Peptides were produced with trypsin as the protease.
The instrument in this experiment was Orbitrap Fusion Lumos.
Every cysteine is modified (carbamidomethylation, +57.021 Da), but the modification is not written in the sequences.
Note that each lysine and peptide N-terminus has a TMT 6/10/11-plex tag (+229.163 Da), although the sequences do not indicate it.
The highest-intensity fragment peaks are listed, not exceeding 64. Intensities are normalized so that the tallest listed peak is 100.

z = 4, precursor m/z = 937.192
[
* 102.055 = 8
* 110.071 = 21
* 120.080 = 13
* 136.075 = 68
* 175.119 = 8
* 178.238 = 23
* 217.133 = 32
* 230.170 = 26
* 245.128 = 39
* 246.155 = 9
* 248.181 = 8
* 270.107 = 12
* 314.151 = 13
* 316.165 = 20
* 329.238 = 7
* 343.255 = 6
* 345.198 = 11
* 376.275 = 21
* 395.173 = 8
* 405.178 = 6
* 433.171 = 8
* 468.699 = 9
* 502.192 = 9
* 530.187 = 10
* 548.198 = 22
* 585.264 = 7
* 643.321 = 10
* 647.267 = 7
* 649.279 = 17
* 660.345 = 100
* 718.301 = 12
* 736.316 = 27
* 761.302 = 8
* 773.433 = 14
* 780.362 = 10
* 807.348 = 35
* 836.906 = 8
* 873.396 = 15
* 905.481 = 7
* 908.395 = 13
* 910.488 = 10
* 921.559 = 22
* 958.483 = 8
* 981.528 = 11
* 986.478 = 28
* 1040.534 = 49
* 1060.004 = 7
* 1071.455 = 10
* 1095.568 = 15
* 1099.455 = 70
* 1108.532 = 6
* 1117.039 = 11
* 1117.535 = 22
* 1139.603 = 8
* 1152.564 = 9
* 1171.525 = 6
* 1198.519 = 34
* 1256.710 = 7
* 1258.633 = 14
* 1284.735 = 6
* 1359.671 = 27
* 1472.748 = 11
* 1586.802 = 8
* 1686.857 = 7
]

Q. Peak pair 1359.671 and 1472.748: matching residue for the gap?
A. For a gap of 113.077, the match is leucine or isoleucine (L/I), with residue mass 113.084.

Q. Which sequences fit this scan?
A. DGSCSAEYVPFAPGDYDVNITYGGAHIPGSPFR
Certainty: 99%

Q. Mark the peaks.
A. 175.119 y1+, 660.345 y6+, 773.433 y7+, 910.488 y8+, 981.528 y9+, 1095.568 y11+, 1258.633 y12+, 1359.671 y13+, 1472.748 y14+, 1586.802 y15+, 1117.039 y21++, 1152.564 y22++, 345.198 b1+, 649.279 b4+, 736.316 b5+, 807.348 b6+, 1099.455 b8+, 1198.519 b9+, 245.128 y4-NH3++, 643.321 y6-NH3+, 1060.004 y20-NH3++, 1108.532 y21-NH3++, 718.301 b5-H2O+, 1071.455 a8+, 270.107 internal PGD, 316.165 internal PFA, 433.171 internal PGDY, 548.198 internal PGDYD, 585.264 internal PFAPGD, 647.267 internal PGDYDV, 102.055 Imm-E, 110.071 Imm-H, 120.080 Imm-F, 136.075 Imm-Y, 230.170 tag ion, 1117.535 y21++ isotope

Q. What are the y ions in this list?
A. y1, y6, y7, y8, y9, y11, y12, y13, y14, y15, y21 and y22.

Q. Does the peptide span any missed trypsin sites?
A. No.

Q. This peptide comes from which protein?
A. Calponin-homology (CH) domain-containing protein (FLNB, A0ABI7YC43), residues 1380 to 1412.

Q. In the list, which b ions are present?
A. b1, b4, b5, b6, b8 and b9.